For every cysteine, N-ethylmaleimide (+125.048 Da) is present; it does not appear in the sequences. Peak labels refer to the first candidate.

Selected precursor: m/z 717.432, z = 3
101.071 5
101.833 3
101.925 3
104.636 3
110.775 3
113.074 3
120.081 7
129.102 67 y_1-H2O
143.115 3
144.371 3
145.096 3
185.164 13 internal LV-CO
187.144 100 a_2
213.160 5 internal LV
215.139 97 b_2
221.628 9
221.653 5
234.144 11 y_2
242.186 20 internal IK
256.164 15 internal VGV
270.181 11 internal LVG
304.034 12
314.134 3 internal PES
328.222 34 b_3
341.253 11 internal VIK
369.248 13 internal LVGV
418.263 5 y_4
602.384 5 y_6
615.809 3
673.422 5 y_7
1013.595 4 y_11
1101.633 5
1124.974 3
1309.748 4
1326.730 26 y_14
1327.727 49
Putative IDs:
* TLLVGVIKPESPATAAAILASK, 90%
Formula: C98H172N24O29
Backbone bonds with an ion: 8 of 21
Source protein: Thiol:disulfide interchange protein DsbG (dsbG, P58320)
Residues: 149-170
Protein's organism: Escherichia coli
Order not shown by the fragments: T1-L2, V4-K8, P9-S11, P12-A15, A17-I18, L19-A20, S21-K22

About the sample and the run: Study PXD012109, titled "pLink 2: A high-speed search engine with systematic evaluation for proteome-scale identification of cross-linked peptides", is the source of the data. Sample: Escherichia coli. Benchmarking study for the cross-linked peptide search engine pLink 2 using 15N metabolically labeled datasets. This run belongs to the E. coli disulfide (SS) dataset: periplasmic proteins from unlabeled and 15N-labeled E. coli cells mixed 1:1, used to evaluate identification precision of native disulfide cross-links. Conditions of this sample: material: periplasmic proteins; medium: M9 medium; mixed: unlabeled and 15N-labeled cells; fraction: 7. Cleavage enzyme: trypsin. Instrument: Q Exactive; fragmentation: HCD.